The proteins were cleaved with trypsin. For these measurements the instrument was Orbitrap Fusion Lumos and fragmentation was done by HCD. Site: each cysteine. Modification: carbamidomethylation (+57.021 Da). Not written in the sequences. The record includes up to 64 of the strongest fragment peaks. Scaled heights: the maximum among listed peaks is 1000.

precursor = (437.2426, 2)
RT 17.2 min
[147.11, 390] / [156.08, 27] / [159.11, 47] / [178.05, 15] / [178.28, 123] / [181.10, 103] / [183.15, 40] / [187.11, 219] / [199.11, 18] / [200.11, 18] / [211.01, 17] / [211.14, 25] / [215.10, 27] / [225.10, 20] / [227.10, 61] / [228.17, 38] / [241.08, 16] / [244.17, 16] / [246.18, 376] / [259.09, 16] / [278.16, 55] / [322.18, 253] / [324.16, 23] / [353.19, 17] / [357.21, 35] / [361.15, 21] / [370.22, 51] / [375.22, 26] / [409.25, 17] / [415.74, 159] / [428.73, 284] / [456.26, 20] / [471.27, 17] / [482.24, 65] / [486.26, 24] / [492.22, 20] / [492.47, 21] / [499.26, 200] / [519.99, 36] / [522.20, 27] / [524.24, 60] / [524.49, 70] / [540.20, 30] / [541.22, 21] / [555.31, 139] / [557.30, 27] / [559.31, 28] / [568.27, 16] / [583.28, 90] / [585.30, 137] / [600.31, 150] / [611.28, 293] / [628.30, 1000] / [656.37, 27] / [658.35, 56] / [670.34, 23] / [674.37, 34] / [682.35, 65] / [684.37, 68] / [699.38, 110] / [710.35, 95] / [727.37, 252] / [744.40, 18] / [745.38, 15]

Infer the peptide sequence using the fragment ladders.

The precursor ion (m/z 437.2426, charge 2+) has a neutral mass of 872.471 Da.

Reading the y ions from the C-terminus, with water plus a proton (19.018) as the start:
y1 147.11: +128.09 = K
y2 246.18: +99.07 = V
y3 375.22: +129.04 = E
y? 674.37: +299.15 = a mass that would fit L/I + W
Last y ion to MH+: 199.11 = a mass that would fit A + Q

b ions read from the N-terminal end; the starting point is a proton (1.007):
b? 200.11: +199.10 = a mass that would fit A + Q
b? 370.22: +170.11 = a mass that would fit A + V, or G + L/I
b? 499.26: +129.04 = E
b? 628.30: +129.04 = E
b? 727.37: +99.07 = V
Last b ion to whole peptide (MH+, less water): 128.10 = K

That gives [199.10 Da][170.11 Da]EEVK; these steps do not settle the rest.

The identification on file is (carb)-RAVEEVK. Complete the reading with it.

(carb)-R weighs 199.107, for the gap of 199.10.
AV weighs 170.106, for the gap of 170.11.
Whole peptide: calculated 872.472 Da, measured 872.471.

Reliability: good
Matched peaks:
147.11 y1
246.18 y2
375.22 y3
674.37 y6
200.11 b1
370.22 b3
499.26 b4
628.30 b5
727.37 b6
228.17 y2-H2O
357.21 y3-H2O
486.26 y4-H2O
353.19 b3-NH3
482.24 b4-NH3
611.28 b5-NH3
710.35 b6-NH3
471.27 a4
600.31 a5
699.38 a6
428.73 prec-NH3^2
241.08 int. EE-H2O
259.09 int. EE